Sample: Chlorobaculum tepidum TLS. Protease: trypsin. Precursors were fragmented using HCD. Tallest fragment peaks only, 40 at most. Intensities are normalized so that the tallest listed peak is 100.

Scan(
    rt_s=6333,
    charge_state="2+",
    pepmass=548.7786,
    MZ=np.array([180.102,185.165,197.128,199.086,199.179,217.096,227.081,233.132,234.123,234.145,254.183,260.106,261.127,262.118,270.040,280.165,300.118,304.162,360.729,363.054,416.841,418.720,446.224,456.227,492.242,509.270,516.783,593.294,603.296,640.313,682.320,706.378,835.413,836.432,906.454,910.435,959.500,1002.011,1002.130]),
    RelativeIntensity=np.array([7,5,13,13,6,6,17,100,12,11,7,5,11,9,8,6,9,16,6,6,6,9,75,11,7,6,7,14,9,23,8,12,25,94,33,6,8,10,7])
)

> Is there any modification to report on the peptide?
Yes. Mods: oxidation on M1.

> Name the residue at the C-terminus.
It is lysine (K).

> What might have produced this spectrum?
M(ox)LPVMQFSK
P(correct): 0.95
Could also be: none

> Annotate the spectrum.
b2-CH4SO (197.13); a2 (233.13); y2 (234.15); internal MQ (260.11); b2 (261.13); y7(2+) (418.72); internal PVMQ (456.23); y4-NH3 (492.24); y4 (509.27); precursor-CH4SO(2+) (516.78); internal PVMQF (603.30); y5 (640.31); y7 (836.43)

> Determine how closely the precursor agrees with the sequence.
Error -2.8 ppm vs. calculated m/z 548.7801.

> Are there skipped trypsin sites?
No, none.